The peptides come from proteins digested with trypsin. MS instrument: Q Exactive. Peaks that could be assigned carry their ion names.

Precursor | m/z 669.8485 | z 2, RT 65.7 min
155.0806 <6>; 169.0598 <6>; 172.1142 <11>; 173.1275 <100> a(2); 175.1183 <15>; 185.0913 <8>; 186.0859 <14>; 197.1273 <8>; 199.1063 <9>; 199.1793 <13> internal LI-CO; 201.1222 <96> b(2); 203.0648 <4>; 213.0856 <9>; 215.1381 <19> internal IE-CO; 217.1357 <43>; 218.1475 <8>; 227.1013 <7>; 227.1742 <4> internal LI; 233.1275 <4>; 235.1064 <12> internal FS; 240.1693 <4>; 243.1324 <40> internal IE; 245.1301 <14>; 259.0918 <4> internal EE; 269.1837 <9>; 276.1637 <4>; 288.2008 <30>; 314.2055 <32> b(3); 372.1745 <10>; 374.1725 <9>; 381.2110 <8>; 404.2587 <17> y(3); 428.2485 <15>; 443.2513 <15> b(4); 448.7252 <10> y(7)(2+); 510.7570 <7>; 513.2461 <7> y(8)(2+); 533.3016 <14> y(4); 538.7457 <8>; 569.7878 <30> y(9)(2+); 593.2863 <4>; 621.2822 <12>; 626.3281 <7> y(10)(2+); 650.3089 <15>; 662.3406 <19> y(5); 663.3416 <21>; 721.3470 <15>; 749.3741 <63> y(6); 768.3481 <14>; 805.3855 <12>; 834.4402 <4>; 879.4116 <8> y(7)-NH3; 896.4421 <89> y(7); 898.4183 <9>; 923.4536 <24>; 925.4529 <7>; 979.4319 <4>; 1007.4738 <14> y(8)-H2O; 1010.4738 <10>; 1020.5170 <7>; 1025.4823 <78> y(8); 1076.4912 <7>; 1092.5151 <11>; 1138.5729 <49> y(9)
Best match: SLIEFSEETRK
Match probability: 99%
Not ruled out: none
Elemental formula: C58H95N15O21 | Calculated mass: 1337.6827 Da | Error: -0.2 ppm | Intensity explained: 62% | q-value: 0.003 | Order not shown by the fragments: T9-K11